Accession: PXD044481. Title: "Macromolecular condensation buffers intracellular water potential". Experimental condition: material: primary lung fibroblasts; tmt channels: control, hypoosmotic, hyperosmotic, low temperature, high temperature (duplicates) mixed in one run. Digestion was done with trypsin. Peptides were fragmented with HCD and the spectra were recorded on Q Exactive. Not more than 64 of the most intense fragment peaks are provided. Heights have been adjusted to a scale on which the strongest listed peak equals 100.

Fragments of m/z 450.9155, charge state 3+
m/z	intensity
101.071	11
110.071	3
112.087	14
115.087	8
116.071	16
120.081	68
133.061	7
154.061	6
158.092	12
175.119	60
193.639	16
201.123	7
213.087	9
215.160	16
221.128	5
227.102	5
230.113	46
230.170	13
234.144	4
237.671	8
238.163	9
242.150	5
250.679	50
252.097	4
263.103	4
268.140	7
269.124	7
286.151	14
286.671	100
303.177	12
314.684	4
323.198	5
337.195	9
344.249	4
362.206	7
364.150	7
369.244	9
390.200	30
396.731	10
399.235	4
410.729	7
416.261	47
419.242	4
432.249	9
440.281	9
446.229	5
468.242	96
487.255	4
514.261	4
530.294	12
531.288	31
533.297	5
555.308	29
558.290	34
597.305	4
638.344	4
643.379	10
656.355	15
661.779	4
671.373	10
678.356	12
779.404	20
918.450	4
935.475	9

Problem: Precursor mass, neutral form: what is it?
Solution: In daltons, 1349.725, from (m/z − 1.00728) × 3.

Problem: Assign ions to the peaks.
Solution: imm Q (101.071) | imm R-NH3 (112.087) | imm F (120.081) | y(1)-NH3 (158.092) | y(1) (175.119) | b(1)²⁺ (193.639) | tag ion (230.170) | int LQ (242.150) | int FD (263.103) | y(2)-NH3 (286.151) | b(3)²⁺ (286.671) | y(2) (303.177) | b(4)²⁺ (337.195) | int DTF (364.150) | y(3)-NH3 (399.235) | b(5)²⁺ (410.729) | y(3) (416.261) | b(2)-NH3 (440.281) | b(6)²⁺ (468.242) | y(4)-NH3 (514.261) | y(4) (531.288) | b(3)-NH3 (555.308) | b(4)-NH3 (656.355) | y(5) (678.356) | y(6) (779.404) | b(6)-NH3 (918.450) | b(6) (935.475)

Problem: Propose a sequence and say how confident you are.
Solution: {"[TMT6plex]-RADTFDLQR": "99%"}

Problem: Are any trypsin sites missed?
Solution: Missed sites: 1, after R1.

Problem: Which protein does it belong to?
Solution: Dolichyl-diphosphooligosaccharide--protein glycosyltransferase subunit TUSC3 (Tusc3, Q8BTV1), residues 162 to 170.

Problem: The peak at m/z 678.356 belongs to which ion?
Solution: The signal at m/z 678.356 corresponds to y(5), namely the last 5 residues (FDLQR), charge 1+.

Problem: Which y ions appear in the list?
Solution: y1, y2, y3, y4, y5 and y6.